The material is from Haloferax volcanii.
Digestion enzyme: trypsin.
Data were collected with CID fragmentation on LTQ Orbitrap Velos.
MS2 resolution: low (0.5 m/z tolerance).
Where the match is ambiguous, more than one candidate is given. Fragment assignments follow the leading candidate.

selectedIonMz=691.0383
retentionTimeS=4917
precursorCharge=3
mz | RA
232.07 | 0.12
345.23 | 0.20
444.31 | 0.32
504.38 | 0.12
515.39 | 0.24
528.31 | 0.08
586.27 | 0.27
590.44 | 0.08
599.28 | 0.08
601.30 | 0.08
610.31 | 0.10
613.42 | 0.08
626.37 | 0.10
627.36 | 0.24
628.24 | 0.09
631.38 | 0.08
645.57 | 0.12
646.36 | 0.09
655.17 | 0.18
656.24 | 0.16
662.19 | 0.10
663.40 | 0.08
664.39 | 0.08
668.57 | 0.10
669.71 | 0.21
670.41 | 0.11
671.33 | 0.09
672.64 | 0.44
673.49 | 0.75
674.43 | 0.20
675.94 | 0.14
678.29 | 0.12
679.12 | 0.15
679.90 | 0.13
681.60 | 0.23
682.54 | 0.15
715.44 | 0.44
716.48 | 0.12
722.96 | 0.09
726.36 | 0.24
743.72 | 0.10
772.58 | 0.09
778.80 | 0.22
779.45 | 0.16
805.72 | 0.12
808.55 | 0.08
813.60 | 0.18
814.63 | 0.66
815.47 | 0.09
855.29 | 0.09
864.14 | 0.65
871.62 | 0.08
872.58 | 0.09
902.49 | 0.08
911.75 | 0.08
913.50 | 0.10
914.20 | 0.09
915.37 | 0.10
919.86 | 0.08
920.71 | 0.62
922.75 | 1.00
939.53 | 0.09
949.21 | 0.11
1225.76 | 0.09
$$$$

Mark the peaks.
922.75 y19^2+ | 673.49 y13^2+ | 814.63 b17^2+ | 864.14 b18^2+ | 920.71 b19^2+ | 715.44 y7 | 444.31 y4 | 586.27 y6 | 515.39 y5 | 627.36 b7 | 726.36 b8 | 345.23 y3 | 813.60 b9 | 679.12 b14^2+ | 716.48 y7 isotope | 232.07 y2 | 949.21 b20^2+ | 610.31 b7-NH3 | 743.72 b15^2+ | 772.58 y15^2+ | 722.96 y14^2+ | 628.24 b7 isotope | 528.31 b6 | 613.42 b13-H2O^2+ | 911.75 b19-H2O^2+

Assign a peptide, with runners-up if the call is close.
  NITGAAVVSDLDSIEAAVLGR (prob. 0.99)

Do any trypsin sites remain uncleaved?
No.

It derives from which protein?
Thermosome subunit 2 (cct2, O30560), residues 329 to 349.

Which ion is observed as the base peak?
The annotation at m/z 922.75 is y19^2+, which stands for the last 19 residues (TGAAVVSDLDSIEAAVLGR), charge 2+.